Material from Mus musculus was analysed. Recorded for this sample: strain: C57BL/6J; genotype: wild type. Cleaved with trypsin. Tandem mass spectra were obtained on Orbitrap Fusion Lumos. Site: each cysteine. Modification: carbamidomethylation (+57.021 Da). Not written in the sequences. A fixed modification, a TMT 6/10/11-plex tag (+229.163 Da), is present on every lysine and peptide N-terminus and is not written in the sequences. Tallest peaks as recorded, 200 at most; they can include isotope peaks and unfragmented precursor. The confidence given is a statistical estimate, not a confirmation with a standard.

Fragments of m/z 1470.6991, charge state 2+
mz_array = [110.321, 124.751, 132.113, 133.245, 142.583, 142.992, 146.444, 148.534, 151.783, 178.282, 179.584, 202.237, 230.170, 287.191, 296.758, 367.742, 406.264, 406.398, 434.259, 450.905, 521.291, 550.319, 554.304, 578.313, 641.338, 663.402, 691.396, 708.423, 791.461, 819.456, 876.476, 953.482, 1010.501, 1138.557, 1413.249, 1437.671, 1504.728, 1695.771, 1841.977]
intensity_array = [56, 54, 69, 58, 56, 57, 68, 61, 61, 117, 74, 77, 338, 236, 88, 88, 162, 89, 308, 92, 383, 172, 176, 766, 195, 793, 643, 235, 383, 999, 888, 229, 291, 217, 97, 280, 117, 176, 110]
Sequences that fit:
- GFSGLQGP(ox)P(ox)GSP(ox)GSP(ox)GEQGPSGASGPAGPR	35%
Neutral mass: 2939.384 Da
Fragment assignments:
230.170: whole tag
287.191: b1
406.264: a2
434.259: b2
521.291: b3
550.319: a4
554.304: y6
578.313: b4
641.338: y7
663.402: a5
691.396: b5
791.461: a6
819.456: b6
876.476: b7
953.482: y11
1010.501: y12
1138.557: y13
1437.671: y16